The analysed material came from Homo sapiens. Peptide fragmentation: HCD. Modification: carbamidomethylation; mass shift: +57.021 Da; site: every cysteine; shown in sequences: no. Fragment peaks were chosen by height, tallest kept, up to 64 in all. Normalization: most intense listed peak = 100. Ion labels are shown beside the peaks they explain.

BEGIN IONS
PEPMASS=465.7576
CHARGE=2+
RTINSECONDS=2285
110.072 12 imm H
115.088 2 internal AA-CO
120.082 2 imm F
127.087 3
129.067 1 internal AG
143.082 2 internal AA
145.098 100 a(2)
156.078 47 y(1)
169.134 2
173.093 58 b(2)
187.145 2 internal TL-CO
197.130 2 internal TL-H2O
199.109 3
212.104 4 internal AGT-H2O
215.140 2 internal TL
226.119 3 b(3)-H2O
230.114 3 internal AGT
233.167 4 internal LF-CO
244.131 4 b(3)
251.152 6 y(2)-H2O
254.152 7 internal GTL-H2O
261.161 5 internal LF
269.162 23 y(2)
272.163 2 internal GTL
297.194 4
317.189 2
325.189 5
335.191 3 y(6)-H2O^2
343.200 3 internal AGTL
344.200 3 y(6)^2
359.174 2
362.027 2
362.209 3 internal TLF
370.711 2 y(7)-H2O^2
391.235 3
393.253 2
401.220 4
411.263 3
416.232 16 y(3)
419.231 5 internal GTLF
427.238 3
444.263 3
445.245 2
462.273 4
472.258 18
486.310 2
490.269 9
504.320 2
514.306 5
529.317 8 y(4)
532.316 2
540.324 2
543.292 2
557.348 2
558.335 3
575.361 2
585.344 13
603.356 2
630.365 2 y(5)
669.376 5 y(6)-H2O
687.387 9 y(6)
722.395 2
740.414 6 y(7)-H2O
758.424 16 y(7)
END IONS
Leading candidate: TAAGTLFIH (99%)
Modifications: none
Mass error: +3.8 ppm
Intensity explained: 77%
Bonds covered: 7 of 8
Protein match: ATP synthase mitochondrial F1 complex assembly factor 2 (ATPAF2, Q8N5M1)
Location: 266-274
Species: Homo sapiens
Observed mass: 929.501 Da
Order not fixed by the main ion series: T1-A2